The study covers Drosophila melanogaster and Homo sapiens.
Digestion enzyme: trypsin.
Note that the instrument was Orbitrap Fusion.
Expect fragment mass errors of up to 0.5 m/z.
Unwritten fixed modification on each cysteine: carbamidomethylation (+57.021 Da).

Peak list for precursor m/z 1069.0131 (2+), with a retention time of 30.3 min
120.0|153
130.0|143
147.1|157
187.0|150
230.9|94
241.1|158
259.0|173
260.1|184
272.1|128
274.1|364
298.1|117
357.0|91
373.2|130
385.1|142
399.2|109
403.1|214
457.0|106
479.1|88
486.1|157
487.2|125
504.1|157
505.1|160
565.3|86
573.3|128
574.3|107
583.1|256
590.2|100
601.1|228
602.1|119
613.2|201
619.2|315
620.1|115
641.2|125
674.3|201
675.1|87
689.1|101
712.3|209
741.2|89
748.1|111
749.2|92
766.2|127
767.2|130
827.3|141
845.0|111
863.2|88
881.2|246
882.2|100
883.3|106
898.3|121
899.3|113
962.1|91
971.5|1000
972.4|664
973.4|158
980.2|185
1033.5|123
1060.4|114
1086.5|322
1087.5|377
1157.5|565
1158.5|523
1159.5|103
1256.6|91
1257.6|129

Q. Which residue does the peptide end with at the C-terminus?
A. Lysine [K].

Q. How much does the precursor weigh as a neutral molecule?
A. In daltons, 2136.012, from (m/z − 1.00728) × 2.

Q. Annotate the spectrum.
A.
y1: 147.1
y2: 260.1
y3: 373.2
y5: 573.3
y6: 674.3
y9: 971.5
y10: 1086.5
y11: 1157.5
y12: 1256.6
b3: 274.1
b4: 403.1
b5: 504.1
b6: 619.2
b7: 766.2
b8: 881.2
b9: 980.2
y1-NH3: 130.0
b4-H2O: 385.1
b5-H2O: 486.1
b6-H2O: 601.1
b7-H2O: 748.1
b8-H2O: 863.2
imm. F: 120.0
b6-H2O isotope: 602.1
b6 isotope: 620.1
y6 isotope: 675.1
b8 isotope: 882.2
y9 isotope: 972.4
y11 isotope: 1158.5

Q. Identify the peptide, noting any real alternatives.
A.
1. SGEETDFDVADPAETSLLIK	99%